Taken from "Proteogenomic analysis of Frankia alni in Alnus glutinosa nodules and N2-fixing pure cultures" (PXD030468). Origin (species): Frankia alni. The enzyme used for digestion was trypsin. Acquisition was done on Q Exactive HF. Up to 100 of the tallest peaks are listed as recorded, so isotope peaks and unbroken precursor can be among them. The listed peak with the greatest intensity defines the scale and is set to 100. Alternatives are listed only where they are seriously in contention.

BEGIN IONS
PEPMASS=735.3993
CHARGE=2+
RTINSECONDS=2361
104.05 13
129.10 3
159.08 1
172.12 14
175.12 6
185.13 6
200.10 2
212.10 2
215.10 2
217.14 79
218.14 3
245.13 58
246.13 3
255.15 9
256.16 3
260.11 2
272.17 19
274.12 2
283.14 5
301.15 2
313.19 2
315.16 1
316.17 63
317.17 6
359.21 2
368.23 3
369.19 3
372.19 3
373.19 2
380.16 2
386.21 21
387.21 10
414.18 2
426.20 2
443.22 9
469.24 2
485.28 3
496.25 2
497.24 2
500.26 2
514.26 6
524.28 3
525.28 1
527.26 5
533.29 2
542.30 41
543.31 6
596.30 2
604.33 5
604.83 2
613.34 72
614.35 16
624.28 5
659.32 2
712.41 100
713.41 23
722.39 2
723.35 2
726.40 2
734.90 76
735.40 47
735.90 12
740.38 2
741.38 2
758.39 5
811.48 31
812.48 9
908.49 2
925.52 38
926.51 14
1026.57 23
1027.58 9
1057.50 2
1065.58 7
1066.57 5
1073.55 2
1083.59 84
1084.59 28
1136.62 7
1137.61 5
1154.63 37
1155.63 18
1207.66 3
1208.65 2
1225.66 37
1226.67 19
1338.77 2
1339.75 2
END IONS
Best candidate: MLAAGTNVVAGVNPR
Assignment confidence: 0.99
Explained intensity: 85%
Organism: Frankia alni
Observed mass: 1468.784 Da
Stretches of unproven order: M1-L2
Marked peaks: [(175.12, "y_1+"), (272.17, "y_2+"), (386.21, "y_3+"), (485.28, "y_4+"), (542.30, "y_5+"), (613.34, "y_6+"), (712.41, "y_7+"), (811.48, "y_8+"), (925.52, "y_9+"), (1026.57, "y_10+"), (1083.59, "y_11+"), (1154.63, "y_12+"), (1225.66, "y_13+"), (245.13, "b_2+"), (316.17, "b_3+"), (387.21, "b_4+"), (659.32, "b_7+"), (758.39, "b_8+"), (255.15, "y_2-NH3+"), (525.28, "y_5-NH3+"), (908.49, "y_9-NH3+"), (1065.58, "y_11-H2O+"), (533.29, "y_11-H2O++"), (1136.62, "y_12-H2O+"), (1207.66, "y_13-H2O+"), (604.33, "y_13-H2O++"), (527.26, "b_6-H2O+"), (740.38, "b_8-H2O+"), (217.14, "a_2+"), (359.21, "a_4+"), (726.40, "precursor-H2O++"), (735.40, "precursor++"), (159.08, "internal-GT"), (185.13, "internal-LA"), (200.10, "internal-AAG"), (212.10, "internal-NP"), (256.16, "internal-LAA"), (301.15, "internal-AAGT"), (313.19, "internal-NVV"), (315.16, "internal-TNV"), (372.19, "internal-GTNV"), (104.05, "immonium M"), (218.14, "a_2+ 13C"), (246.13, "b_2+ 13C"), (317.17, "b_3+ 13C"), (543.31, "y_5+ 13C"), (604.83, "y_13-H2O++ 13C"), (614.35, "y_6+ 13C"), (713.41, "y_7+ 13C"), (735.90, "precursor++ 13C"), (741.38, "b_8-H2O+ 13C"), (812.48, "y_8+ 13C"), (1027.58, "y_10+ 13C"), (1066.57, "y_11-H2O+ 13C"), (1084.59, "y_11+ 13C"), (1137.61, "y_12-H2O+ 13C"), (1155.63, "y_12+ 13C"), (1208.65, "y_13-H2O+ 13C"), (1226.67, "y_13+ 13C")]